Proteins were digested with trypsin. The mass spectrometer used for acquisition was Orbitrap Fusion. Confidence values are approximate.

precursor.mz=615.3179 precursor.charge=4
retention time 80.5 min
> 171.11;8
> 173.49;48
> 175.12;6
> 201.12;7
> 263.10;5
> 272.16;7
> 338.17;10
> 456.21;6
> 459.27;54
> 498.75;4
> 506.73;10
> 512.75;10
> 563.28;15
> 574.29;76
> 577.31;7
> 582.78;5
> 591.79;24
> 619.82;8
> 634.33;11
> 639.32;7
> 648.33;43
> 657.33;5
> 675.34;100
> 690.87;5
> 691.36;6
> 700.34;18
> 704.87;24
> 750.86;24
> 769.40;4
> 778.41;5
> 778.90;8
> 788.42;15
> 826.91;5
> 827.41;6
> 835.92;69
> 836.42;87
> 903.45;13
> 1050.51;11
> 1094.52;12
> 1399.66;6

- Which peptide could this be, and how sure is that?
  AVTPAHPANHADIIFDITDGNLR
Conf.: 0.99

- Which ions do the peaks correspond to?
  b2 = 171.11, y1 = 175.12, int. VT = 201.12, int. FD = 263.10, b3 = 272.16, y6^2 = 338.17, y4 = 459.27, b10^2 = 498.75, y5 = 574.29, b6 = 577.31, b12-H2O^2 = 582.78, b12^2 = 591.79, b13-H2O^2 = 639.32, b13^2 = 648.33, y6-H2O = 657.33, y6 = 675.34, b14^2 = 704.87, b15-H2O^2 = 769.40, b15^2 = 778.41, b15^2 13C = 778.90, b16-H2O^2 = 826.91, b16-H2O^2 13C = 827.41, b16^2 = 835.92, b16^2 13C = 836.42, y8 = 903.45, y9 = 1050.51

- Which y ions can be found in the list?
  y1, y4, y5, y6, y8 and y9.